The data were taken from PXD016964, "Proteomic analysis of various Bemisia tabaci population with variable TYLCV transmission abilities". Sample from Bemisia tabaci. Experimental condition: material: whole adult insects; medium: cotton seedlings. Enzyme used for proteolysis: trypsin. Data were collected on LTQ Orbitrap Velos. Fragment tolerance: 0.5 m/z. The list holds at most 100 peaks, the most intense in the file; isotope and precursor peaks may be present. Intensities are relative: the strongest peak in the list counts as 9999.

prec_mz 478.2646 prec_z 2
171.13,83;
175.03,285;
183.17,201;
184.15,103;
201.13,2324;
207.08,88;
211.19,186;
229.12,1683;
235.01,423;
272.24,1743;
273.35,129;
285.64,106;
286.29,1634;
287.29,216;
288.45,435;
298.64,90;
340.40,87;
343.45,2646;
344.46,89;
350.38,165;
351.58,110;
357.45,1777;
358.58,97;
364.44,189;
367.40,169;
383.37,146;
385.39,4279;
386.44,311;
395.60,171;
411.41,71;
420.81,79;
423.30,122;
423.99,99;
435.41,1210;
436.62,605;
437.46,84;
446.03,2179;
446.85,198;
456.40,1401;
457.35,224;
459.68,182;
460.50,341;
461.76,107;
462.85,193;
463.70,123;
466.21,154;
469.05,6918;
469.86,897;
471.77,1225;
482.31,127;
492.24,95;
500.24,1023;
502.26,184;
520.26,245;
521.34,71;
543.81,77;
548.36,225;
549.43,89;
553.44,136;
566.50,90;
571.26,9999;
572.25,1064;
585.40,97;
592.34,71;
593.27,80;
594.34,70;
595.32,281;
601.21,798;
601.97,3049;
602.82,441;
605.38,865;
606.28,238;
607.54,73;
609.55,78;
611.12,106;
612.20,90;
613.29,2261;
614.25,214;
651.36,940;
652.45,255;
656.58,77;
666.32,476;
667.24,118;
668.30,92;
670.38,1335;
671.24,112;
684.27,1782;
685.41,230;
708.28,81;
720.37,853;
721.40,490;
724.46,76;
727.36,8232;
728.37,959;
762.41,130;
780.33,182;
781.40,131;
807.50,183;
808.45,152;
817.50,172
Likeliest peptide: DLGVDLAPR
Certainty: 99%
Other candidates: none
Modifications: none | Molecular formula: C41H70N12O14 | Cleavages seen: 7 of 8 | Protein's organism: Bemisia tabaci
Explained peaks:
y1	175.03
a2	201.13
b2	229.12
y2	272.24
b3 or y5^2+	286.29
y3	343.45
b4	385.39
b4 iso1	386.44
y4	456.40
y4 iso1	457.35
p-H2O^2+	469.05
b5	500.24
y5	571.26
y5 iso1	572.25
b6-H2O	595.32
b6	613.29
b6 iso1	614.25
b7-H2O	666.32
b7-H2O iso1	667.24
y6	670.38
y6 iso1	671.24
b7	684.27
b7 iso1	685.41
y7	727.36
y7 iso1	728.37